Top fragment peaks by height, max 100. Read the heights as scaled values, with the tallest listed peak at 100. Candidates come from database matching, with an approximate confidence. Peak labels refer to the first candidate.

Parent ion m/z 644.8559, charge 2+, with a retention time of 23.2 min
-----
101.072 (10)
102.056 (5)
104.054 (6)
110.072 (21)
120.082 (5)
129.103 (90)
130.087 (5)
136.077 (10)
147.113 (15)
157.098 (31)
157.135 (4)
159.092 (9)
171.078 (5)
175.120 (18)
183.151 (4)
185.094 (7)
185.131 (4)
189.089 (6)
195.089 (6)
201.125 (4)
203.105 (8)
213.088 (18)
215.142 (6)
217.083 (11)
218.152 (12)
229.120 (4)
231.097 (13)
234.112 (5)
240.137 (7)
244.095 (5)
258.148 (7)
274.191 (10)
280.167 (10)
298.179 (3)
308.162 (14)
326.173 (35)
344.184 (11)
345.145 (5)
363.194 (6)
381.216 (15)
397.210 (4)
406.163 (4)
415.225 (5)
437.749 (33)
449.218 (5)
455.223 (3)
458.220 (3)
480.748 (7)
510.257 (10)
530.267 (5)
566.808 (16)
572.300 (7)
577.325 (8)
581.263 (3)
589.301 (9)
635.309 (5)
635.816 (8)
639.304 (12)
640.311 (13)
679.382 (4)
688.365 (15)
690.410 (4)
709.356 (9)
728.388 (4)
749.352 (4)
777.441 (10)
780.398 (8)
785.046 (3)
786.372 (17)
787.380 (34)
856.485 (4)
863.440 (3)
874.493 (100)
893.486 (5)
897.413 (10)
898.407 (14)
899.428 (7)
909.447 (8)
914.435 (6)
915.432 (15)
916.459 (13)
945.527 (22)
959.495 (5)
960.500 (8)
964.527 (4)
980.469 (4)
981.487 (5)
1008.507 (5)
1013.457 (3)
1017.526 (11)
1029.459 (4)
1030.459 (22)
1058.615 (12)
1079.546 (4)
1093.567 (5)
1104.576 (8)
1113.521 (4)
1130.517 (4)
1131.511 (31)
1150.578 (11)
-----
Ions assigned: 147.113 (y1 +K), 363.194 (y3 +SE), 577.325 (y5 +TL), 690.410 (y6 +L), 777.441 (y7 +S), 874.493 (y8 +P), 437.749 (y8²⁺), 945.527 (y9 +A), 1058.615 (y10 +L), 231.097 (b2 +ET), 344.184 (b3 +L), 415.225 (b4 +A), 129.103 (y1-H2O), 130.087 (y1-NH3), 258.148 (y2-H2O), 856.485 (y8-H2O), 213.088 (b2-H2O), 326.173 (b3-H2O), 397.210 (b4-H2O), 102.056 (a1), 203.105 (a2), 280.167 (int. PSL-H2O), 298.179 (int. PSL)
What it could be:
1. ETLAPSLTLSEK (prob. 0.99)
Modified residues: none
Calculated monoisotopic mass: 1287.6922 Da
Bonds covered: 8 of 11
Species: Acididesulfobacillus acetoxydans
Neutral mass: 1287.697 Da
Residues the ladder does not order: E1-T2, T8-L9, S10-E11
Likely interfering peptide: GVTDQFEEYAK, 2+, precursor 643.80. Ions: 157.098 (b2), 218.152 (y2), 381.216 (y3), 510.257 (y4), 639.304 (y5), 786.372 (y6), 914.435 (y7), 1029.459 (y8)

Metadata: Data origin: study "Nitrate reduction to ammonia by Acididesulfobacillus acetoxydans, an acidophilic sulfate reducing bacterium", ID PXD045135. Organism(s): Acididesulfobacillus acetoxydans. Experimental condition: strain: DSM 29876; material: cells; medium: anoxic basal medium with glycerol and yeast extract; time: mid-exponential phase; treatment: nitrate as electron acceptor (20 mM nitrate). Peptides were generated by digestion with trypsin. Spectra from Orbitrap Exploris 480, fragmentation method HCD.